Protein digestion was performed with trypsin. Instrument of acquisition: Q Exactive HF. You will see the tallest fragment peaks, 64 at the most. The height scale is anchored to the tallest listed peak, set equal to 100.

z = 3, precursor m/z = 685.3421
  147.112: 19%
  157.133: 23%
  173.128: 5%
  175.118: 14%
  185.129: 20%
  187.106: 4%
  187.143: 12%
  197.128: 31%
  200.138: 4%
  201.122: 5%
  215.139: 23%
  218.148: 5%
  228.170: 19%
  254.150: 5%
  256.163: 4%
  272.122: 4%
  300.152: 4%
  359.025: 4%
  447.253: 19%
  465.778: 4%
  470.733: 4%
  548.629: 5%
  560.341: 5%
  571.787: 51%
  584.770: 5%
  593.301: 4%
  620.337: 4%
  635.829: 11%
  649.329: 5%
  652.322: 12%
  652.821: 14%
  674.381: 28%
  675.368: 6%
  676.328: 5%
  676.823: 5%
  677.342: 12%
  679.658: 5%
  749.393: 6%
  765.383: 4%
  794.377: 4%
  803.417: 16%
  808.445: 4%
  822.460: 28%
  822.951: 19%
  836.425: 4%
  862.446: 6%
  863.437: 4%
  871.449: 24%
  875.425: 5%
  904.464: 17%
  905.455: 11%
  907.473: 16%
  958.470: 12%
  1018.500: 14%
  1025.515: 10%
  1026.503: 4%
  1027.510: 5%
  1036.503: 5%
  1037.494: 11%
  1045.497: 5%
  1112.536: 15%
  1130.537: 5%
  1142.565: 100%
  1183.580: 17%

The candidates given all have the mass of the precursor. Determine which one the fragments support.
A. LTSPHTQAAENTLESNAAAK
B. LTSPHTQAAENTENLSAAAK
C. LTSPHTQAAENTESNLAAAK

B, which is LTSPHTQAAENTENLSAAAK.

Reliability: confident
Identified fragments:
147.112  y1
187.143  a2
197.128  b2-H2O
200.138  y2-H2O
201.122  y2-NH3
215.139  b2
218.148  y2
272.122  AAE internal
447.253  y5
560.341  y6
674.381  y7
679.658  precursor-NH3+++
765.383  b7
803.417  y8
836.425  b8
904.464  y9
907.473  b9
1018.500  y10
1027.510  precursor++
1036.503  b10
1130.537  y11-NH3